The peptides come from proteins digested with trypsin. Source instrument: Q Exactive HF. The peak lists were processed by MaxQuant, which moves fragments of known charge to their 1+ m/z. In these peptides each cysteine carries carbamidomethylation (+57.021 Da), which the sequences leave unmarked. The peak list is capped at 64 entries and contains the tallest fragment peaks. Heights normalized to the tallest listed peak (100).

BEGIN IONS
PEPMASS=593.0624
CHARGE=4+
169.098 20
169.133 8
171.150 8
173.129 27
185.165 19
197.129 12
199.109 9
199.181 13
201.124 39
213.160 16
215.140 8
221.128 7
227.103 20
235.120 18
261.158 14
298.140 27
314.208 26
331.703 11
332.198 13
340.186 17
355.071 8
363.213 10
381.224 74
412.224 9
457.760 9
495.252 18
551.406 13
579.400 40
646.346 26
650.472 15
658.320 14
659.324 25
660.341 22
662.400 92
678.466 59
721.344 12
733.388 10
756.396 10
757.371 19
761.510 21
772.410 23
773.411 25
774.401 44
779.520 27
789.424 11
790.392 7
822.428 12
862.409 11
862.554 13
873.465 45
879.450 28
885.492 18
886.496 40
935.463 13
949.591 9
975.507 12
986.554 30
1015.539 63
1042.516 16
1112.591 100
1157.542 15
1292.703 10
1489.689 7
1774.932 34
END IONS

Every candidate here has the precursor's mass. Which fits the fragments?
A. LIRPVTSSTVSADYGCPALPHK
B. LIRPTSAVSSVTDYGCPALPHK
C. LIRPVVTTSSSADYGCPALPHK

Option C.

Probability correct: 99%
Fragment ions: a2 (199.18) | y6 2+ (331.70) | y3-H2O (363.21) | y3 (381.22) | a5 (551.41) | b5 (579.40) | a6 (650.47) | y12 2+ (658.32) | y6 (662.40) | b6 (678.47) | b7-H2O (761.51) | b15 2+ (774.40) | b7 (779.52) | y7 (822.43) | b8-H2O (862.55) | y8 (879.45) | b9-H2O (949.59) | y9 (1042.52) | y10 (1157.54) | y14 (1489.69)